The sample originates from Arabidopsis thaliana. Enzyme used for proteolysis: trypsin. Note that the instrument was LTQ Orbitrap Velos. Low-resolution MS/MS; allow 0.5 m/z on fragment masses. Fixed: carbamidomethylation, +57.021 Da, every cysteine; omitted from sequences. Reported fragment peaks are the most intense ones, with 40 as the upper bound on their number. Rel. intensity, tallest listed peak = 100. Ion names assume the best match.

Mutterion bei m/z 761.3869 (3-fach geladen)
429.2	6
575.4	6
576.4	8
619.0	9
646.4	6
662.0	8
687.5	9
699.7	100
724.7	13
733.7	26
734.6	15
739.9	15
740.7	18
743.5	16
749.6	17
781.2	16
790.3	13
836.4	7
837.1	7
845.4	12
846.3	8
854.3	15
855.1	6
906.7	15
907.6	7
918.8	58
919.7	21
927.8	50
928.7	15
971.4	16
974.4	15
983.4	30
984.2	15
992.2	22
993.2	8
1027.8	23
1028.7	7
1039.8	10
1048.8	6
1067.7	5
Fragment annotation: none made
Best candidate: no peptide assigned
Neutral mass: 2281.139 Da